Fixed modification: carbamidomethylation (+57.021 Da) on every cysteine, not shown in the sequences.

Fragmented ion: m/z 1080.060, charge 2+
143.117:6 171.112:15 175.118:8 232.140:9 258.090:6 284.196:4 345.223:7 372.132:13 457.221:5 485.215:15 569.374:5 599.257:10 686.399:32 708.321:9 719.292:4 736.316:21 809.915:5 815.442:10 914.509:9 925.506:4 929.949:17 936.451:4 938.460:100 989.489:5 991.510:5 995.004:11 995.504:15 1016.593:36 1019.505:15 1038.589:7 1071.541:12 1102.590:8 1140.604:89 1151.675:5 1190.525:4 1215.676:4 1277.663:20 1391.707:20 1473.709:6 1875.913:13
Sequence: AVIPCNINHPEVEPMIIGR 99%
Modified residues: only the fixed ones
Theoretical neutral mass: 2158.1027 Da
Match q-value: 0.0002
Order not fixed by the main ion series: A1-V2, P4-C5, N6-I7, P10-E11, P14-I16
Peak annotations:
a2	143.117
b2	171.112
y1	175.118
y2	232.140
internal PC	258.090
b3	284.196
y3	345.223
internal PCN	372.132
internal IPCN	485.215
internal PCNIN	599.257
y6	686.399
internal PCNINH	736.316
y14++	809.915
y7	815.442
y8	914.509
y16-NH3++	929.949
y16++	938.460
a9	991.510
y17++	995.004
y17++ 13C	995.504
b9	1019.505
precursor-NH3++	1071.541
y10	1140.604
y11	1277.663
y12	1391.707
b13	1473.709
y16	1875.913

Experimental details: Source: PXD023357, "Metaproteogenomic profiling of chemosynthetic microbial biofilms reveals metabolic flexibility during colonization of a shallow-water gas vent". Sample details: organism: microbial mat metagenome (Epsilon- and Gammaproteobacteria); material: filamentous microbial biofilm; setting: shallow-water marine gas vent, about 3 m depth; extract: total protein, Laemmli buffer and urea, in-gel trypsin digest; method: label-free nanoLC-MS/MS, C18, Q Exactive HF, data-dependent acquisition. The proteins underwent trypsin digestion.